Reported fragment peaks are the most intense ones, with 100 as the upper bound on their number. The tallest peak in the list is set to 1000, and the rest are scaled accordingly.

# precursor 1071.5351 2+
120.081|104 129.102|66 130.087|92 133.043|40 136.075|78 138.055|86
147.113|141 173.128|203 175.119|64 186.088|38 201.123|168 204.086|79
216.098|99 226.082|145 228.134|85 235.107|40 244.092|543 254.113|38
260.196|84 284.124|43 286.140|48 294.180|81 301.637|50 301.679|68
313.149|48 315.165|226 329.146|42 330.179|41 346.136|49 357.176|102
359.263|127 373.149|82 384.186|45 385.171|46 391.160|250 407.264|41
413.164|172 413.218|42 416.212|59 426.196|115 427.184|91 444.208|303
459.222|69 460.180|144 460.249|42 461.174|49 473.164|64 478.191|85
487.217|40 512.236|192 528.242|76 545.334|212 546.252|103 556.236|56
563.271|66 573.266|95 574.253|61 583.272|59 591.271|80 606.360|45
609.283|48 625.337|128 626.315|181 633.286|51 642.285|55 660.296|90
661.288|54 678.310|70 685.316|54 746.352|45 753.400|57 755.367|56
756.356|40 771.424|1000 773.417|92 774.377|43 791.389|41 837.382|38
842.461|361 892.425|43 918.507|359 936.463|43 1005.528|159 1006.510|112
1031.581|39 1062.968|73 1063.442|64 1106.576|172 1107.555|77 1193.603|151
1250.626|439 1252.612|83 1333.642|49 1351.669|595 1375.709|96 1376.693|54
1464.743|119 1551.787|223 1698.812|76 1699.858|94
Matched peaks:
120.081,imm F
129.102,y1-H2O
130.087,y1-NH3
136.075,imm Y
147.113,y1
173.128,a2
201.123,b2
216.098,internal-NE-CO
226.082,internal-NE-H2O
228.134,internal-LN
235.107,internal-FS
244.092,internal-NE
260.196,y2
284.124,internal-PEG
286.140,internal-GEV
315.165,b3
357.176,internal-LNE
359.263,y3
373.149,internal-NEF-H2O
391.160,internal-NEF
413.164,internal-PEGE
416.212,a4
426.196,b4-H2O
427.184,b4-NH3
444.208,b4
478.191,internal-NEFS
512.236,internal-PEGEV
545.334,y5
573.266,b5-H2O
574.253,b5-NH3
591.271,b5
660.296,b6-H2O
661.288,b6-NH3
678.310,b6
771.424,y7
774.377,b7-NH3
791.389,b7
842.461,y8
1005.528,y9
1106.576,y10
1193.603,y11
1250.626,y12
1351.669,y13
1464.743,y14
1551.787,y15
Suggested sequence: SLNEFSITGSTYAPEGEVLK 0.99
Molecular formula: C95H148N22O34
Precursor mass error: +1.3 ppm
Matched intensity: 67%
From protein: Sarcoplasmic/endoplasmic reticulum calcium ATPase 1 (Atp2a1, Q8R429)
Species: Mus musculus
Measured neutral mass: 2141.056 Da
Termini: one end was not made by the enzyme

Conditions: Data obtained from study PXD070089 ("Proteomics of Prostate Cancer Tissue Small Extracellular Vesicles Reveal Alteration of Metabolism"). The sample material stems from Mus musculus. Sample conditions: material: prostate tissue small extracellular vesicles; extract: ultracentrifugation with iodixanol density cushion. The proteins were cleaved with trypsin. MS instrument: Q Exactive HF | fragmentation: HCD.